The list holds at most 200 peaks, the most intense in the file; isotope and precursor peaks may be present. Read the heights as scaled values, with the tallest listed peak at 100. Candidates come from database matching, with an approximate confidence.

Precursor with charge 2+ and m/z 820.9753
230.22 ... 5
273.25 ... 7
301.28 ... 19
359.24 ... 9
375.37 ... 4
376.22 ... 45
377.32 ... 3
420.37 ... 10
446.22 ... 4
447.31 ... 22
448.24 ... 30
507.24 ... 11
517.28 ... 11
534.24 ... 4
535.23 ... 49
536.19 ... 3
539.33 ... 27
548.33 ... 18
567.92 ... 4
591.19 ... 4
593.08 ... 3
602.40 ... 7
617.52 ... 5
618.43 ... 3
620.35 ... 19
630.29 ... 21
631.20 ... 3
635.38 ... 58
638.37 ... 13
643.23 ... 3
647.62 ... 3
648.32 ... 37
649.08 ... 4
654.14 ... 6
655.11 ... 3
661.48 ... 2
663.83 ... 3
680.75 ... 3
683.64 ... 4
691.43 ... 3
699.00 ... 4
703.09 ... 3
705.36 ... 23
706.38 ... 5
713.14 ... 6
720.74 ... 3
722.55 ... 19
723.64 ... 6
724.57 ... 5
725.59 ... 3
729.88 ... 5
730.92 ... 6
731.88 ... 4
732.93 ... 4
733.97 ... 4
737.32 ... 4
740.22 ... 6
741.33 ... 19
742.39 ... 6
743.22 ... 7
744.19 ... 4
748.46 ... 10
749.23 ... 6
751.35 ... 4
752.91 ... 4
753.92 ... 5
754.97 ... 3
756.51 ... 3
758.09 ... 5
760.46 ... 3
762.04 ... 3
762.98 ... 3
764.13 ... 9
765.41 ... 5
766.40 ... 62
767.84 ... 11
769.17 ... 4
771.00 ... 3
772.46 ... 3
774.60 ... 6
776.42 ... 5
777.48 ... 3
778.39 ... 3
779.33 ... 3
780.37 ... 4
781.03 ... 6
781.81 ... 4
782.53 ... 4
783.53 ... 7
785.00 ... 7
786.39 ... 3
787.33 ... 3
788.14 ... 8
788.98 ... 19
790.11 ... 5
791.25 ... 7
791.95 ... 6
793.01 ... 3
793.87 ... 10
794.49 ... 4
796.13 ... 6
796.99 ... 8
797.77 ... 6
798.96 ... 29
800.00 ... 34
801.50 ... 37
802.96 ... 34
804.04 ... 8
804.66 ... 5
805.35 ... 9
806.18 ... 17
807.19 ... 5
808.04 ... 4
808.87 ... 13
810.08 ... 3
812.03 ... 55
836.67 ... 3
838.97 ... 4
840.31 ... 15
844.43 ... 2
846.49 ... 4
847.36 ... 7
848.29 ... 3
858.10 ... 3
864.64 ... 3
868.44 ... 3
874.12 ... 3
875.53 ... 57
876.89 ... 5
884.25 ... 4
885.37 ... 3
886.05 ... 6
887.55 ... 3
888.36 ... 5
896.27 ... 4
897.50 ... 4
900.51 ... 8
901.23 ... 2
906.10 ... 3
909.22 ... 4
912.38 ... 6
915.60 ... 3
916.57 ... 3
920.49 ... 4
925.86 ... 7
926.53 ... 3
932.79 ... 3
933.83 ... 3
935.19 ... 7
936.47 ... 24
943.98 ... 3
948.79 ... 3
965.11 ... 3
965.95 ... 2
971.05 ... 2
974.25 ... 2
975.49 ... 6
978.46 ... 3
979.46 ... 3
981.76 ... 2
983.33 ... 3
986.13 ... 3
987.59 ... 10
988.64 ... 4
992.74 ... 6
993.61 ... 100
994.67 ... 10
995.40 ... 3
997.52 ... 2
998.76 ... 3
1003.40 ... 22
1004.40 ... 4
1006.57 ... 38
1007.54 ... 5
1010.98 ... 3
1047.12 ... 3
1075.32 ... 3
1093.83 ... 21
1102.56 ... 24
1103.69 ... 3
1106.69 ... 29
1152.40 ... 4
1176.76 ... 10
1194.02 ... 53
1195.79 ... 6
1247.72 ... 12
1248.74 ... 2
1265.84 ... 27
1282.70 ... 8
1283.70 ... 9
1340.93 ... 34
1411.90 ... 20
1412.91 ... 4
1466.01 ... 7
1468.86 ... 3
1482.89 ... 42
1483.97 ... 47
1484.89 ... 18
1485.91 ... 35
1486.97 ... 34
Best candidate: [+229.1629]-AFSIGK[+42.0106]MSTAK[+229.1629]
Certainty: 99%
Formula: C68[13C]8H127N15[15N]2O20S
Calculated mass: 1639.9373 Da
Error: -0.8 ppm
Cleavages seen: 10 of 10
Species: Homo sapiens
Observed mass: 1639.936 Da
Residues the ladder does not order: none
Ions assigned:
273.25: a1
301.28: b1
359.24: y1-NH3
376.22: y1
377.32: y1 13C
420.37: a2
447.31: y2
448.24: b2
507.24: a3
517.28: b3-H2O
535.23: b3
536.19: b3 13C
548.33: y3
620.35: a4
630.29: b4-H2O
631.20: b4-H2O 13C
635.38: y4
648.32: b4
705.36: b5
706.38: b5 13C
748.46: y5-H2O
766.40: y5
812.03: precursor-H2O++
875.53: b6
936.47: y6
993.61: y7
994.67: y7 13C
1006.57: b7
1007.54: b7 13C
1093.83: b8
1106.69: y8
1176.76: b9-H2O or y9-NH3
1194.02: y9
1247.72: b10-H2O
1265.84: b10
1340.93: y10

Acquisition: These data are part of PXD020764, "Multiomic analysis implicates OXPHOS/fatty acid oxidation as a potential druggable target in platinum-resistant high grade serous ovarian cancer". Origin (species): Homo sapiens. Paired high grade serous ovarian cancer cell lines taken from three patients before and after acquiring platinum resistance were treated with carboplatin (8 and 24 hours) or vehicle, in biological triplicate, and profiled by multiomics to find pathways linked to resistance. These runs are the acetylome of the cell lines, multiplexed as six TMT-10plex groups, each with a pooled bridge channel. The sample: material: cells; health: high grade serous ovarian cancer; extract: acetyl-lysine peptide enrichment (acetylome); multiplexed conditions: cell line pairs (platinum-sensitive and resistant), carboplatin 8 h, 24 h or vehicle, plus bridge channel. Proteins were cut into peptides with trypsin. MS2 spectra: CID, acquired on Orbitrap Fusion. Low-resolution MS/MS; allow 0.5 m/z on fragment masses.